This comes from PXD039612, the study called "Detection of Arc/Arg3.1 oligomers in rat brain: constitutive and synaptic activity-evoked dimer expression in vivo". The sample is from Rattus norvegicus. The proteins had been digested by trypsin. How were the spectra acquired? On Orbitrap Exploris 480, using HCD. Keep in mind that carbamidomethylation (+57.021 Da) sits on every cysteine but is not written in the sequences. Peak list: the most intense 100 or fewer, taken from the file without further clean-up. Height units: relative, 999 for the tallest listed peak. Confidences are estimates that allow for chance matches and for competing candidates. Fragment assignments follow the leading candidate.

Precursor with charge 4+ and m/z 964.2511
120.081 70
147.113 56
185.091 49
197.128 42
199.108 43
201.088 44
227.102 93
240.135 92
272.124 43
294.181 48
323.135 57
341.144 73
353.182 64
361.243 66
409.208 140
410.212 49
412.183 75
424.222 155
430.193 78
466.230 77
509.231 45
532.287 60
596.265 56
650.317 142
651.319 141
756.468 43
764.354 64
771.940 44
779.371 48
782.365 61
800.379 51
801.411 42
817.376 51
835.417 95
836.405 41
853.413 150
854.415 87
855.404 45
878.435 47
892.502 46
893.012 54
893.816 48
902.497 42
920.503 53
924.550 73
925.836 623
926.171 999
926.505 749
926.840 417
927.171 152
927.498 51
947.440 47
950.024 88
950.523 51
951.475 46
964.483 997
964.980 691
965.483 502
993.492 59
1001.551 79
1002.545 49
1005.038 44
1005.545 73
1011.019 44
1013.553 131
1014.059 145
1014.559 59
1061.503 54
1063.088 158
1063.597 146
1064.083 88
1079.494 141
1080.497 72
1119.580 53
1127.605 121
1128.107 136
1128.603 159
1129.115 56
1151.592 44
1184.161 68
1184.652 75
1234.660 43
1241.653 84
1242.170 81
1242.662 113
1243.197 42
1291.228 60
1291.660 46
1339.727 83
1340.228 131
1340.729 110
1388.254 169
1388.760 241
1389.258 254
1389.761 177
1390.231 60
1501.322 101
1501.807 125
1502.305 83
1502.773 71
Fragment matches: y1 147.113; y3 361.243; y7 756.468; y9 924.550; y18 2+ 1013.553; y19 2+ 1063.088; y20 2+ 1127.605; y21 2+ 1184.161; y22 2+ 1241.653; y24 2+ 1339.727; y25 2+ 1388.254; y25 3+ 925.836; y27 2+ 1501.322; b2 201.088; b3 272.124; b5 430.193; b9 782.365; b10 853.413; b12 1079.494; y18-NH3 2+ 1005.038; b4-H2O 341.144; b5-H2O 412.183; b6-H2O 509.231; b7-H2O 596.265; b9-H2O 764.354; b12-H2O 1061.503; int(PS) 185.091; int(PV) 197.128; int(PE-CO) 199.108; int(PE) 227.102; int(PAA) 240.135; int(PPV) 294.181; int(APSP) 353.182; int(PPVD) 409.208; int(PSPAA) 424.222; int(PAAPE) 466.230; immonium F 120.081; int(PPVD) isotope 410.212; b10 isotope 854.415; y25 3+ isotope 926.171; y25 3+ 2nd isotope 926.505; y25 3+ 3rd isotope 926.840; y18-NH3 2+ isotope 1005.545; y18 2+ isotope 1014.059; y18 2+ 2nd isotope 1014.559; y19 2+ isotope 1063.597; b12 isotope 1080.497; y20 2+ isotope 1128.107; y20 2+ 2nd isotope 1128.603; y24 2+ isotope 1340.228; y24 2+ 2nd isotope 1340.729; y25 2+ isotope 1388.760; y25 2+ 2nd isotope 1389.258; y25 2+ 3rd isotope 1389.761
Peptide matches:
1) EAASAPSPAAPEPPVDIEVQDLEEFALRPAPQGITIK, probability 90%
Modified residues: none
Molecular formula: C172H273N43O57
Calculated mass: 3852.9785 Da
Precursor error: -0.8 ppm
Intensity explained: 60%
Protein match: Tubby protein homolog (Tub, O88808)
Protein's organism: Rattus norvegicus
Order not shown by the fragments: E1-A2, S4-A5, P6-A9, P11-E12, P14-V15, Q20-R28, P29-A30, P31-I34, T35-I36